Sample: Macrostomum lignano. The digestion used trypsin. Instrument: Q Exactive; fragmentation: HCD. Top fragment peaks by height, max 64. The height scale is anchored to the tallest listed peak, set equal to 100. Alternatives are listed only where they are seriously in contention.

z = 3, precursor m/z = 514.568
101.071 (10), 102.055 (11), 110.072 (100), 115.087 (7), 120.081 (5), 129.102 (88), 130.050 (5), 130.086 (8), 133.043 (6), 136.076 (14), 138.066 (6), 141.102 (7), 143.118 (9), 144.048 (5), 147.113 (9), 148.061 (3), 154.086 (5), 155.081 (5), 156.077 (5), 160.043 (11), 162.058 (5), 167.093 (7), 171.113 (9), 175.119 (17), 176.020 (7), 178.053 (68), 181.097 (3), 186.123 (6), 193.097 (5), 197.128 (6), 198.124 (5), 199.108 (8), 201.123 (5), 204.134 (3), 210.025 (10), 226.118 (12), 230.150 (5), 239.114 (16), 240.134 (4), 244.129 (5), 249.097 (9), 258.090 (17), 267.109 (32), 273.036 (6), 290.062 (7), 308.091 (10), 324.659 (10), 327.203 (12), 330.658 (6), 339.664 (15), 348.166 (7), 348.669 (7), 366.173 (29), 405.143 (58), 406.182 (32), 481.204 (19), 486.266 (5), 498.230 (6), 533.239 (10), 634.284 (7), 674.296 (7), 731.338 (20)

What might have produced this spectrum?
HEVDKSDPTKPC(+57.02)E, 99%

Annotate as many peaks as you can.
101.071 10 unassigned
102.055 11 imm E
110.072 100 imm H
115.087 7 unassigned
120.081 5 unassigned
129.102 88 unassigned
130.050 5 y1-H2O
130.086 8 unassigned
133.043 6 imm C(cam)
136.076 14 unassigned
138.066 6 unassigned
141.102 7 unassigned
143.118 9 unassigned
144.048 5 unassigned
147.113 9 unassigned
148.061 3 y1
154.086 5 unassigned
155.081 5 unassigned
156.077 5 unassigned
160.043 11 unassigned
162.058 5 unassigned
167.093 7 unassigned
171.113 9 internal-PT-CO
175.119 17 unassigned
176.020 7 unassigned
178.053 68 unassigned
181.097 3 internal-PT-H2O
186.123 6 unassigned
193.097 5 unassigned
197.128 6 unassigned
198.124 5 unassigned
199.108 8 internal-PT
201.123 5 unassigned
204.134 3 unassigned
210.025 10 unassigned
226.118 12 unassigned
230.150 5 internal-TK
239.114 16 a2
240.134 4 unassigned
244.129 5 internal-DK
249.097 9 b2-H2O
258.090 17 internal-PC(+57.02)
267.109 32 b2
273.036 6 unassigned
290.062 7 unassigned
308.091 10 y2
324.659 10 unassigned
327.203 12 internal-PTK
330.658 6 unassigned
339.664 15 b6-H2O^2
348.166 7 b3-H2O
348.669 7 b6^2
366.173 29 b3
405.143 58 y3
406.182 32 b7^2
481.204 19 b4
486.266 5 unassigned
498.230 6 unassigned
533.239 10 y4
634.284 7 y5
674.296 7 unassigned
731.338 20 y6

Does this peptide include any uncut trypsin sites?
1, on the C-terminal side of K5.

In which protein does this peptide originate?
Uncharacterized protein (BOX15_Mlig017599g1, A0A267EEH9), residues 152 to 164.

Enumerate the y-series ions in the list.
y1, y2, y3, y4, y5 and y6.

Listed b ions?
b2, b3, b4, b6 and b7.